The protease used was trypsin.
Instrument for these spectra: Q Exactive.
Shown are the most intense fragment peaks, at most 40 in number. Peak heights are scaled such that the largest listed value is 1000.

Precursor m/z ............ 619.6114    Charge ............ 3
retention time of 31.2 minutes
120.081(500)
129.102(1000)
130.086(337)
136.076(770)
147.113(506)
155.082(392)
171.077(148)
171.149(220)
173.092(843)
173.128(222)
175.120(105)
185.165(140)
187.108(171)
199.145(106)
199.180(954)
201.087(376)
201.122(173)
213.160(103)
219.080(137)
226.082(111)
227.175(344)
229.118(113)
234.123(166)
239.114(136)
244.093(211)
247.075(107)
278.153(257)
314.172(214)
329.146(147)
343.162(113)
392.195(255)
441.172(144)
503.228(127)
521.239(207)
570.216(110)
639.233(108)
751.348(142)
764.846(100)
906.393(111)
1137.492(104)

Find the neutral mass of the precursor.
Evaluating 3 × (m/z − 1.00728) gives 1855.812 Da.

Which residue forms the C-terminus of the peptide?
Lysine, symbol K.

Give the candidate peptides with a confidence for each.
AEQAERYEEMVENMK (99%)

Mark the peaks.
129.102 (y1-H2O), 130.086 (y1-NH3), 136.076 (imm(Y)), 147.113 (y1), 173.092 (a2), 201.087 (b2), 278.153 (y2), 329.146 (b3), 343.162 (VEN internal), 392.195 (y3), 503.228 (y4-H2O), 521.239 (y4), 751.348 (y6), 764.846 (y12 2+)

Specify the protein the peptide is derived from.
14-3-3 protein (AA0117_g9340, A0A177D869, Alternaria alternata), residues 13 to 27; number of other genes with the same peptide: 3.

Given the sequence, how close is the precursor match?
From the calculated m/z, 619.6100, an error of +2.3 ppm follows.

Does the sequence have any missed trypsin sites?
No cut occurred after R6, so the count is 1.

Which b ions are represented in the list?
b2 and b3.